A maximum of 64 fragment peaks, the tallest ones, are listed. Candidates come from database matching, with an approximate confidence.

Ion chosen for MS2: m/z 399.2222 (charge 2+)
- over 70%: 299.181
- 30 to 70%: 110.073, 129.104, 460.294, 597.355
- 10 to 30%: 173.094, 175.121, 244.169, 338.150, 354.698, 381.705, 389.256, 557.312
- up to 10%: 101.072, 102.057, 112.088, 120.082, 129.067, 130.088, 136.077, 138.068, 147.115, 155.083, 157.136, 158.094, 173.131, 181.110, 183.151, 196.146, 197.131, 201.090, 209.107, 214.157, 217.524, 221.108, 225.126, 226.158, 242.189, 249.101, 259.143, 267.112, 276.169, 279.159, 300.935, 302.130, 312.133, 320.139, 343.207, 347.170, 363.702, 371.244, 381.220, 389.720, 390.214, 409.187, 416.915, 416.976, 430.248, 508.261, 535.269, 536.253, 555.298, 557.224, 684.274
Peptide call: AEHALTR (0.99)
Calculated mass: 796.4192 Da; Protein: Energy-coupling factor transporter ATP-binding protein EcfA2 (C122C_0223, A0A9Q3SXX6); Position in protein: 125-131; Neutral mass: 796.430 Da; Peptide ends: one end was not made by the enzyme; Stretches of unproven order: none
Annotated peaks: 299.181 -> y5²⁺, 460.294 -> y4, 110.073 -> H immonium, 597.355 -> y5, 389.256 -> y3, 173.094 -> a2, 338.150 -> b3, 175.121 -> y1, 354.698 -> y6-H2O²⁺, 209.107 -> HA internal, 320.139 -> b3-H2O, 390.214 -> p-H2O²⁺, 201.090 -> b2, 102.057 -> E immonium, 267.112 -> EH internal, 276.169 -> y2, 249.101 -> EH-H2O internal, 409.187 -> b4, 363.702 -> y6²⁺, 259.143 -> y2-NH3, 181.110 -> HA-CO internal, 371.244 -> y3-H2O, 112.088 -> R-NH3 immonium, 158.094 -> y1-NH3

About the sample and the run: The proteins had been digested by trypsin. MS/MS on Q Exactive HF-X, fragmentation by HCD.